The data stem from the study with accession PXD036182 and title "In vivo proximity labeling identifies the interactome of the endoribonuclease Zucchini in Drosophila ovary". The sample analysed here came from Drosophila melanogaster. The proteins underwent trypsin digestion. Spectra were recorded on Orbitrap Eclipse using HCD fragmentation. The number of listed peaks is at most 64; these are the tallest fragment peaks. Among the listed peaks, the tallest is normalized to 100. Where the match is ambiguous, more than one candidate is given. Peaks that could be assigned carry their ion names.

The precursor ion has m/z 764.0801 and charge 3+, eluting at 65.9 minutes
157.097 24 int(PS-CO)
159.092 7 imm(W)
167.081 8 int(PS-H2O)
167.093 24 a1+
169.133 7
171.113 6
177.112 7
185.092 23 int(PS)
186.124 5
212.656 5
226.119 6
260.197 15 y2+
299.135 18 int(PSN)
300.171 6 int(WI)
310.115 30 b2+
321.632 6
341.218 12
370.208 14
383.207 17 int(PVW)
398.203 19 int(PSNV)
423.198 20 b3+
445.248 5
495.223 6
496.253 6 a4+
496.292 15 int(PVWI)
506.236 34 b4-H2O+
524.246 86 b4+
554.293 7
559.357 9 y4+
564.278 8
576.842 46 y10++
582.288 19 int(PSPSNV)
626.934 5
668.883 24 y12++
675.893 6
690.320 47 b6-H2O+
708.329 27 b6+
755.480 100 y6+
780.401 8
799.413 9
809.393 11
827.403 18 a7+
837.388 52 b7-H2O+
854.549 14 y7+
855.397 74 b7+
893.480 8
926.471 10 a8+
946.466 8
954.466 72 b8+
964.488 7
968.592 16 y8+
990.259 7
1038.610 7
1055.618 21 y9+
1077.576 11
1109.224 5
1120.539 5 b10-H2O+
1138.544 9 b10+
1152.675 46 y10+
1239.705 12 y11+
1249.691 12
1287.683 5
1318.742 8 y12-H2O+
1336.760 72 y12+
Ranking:
  (+57.02)-HDLTPSFVPSPSNVPVWIIK - moderate
  H(+57.02)DLTPSFVPSPSNVPVWIIK - very low
The doubt is over which residue is modified.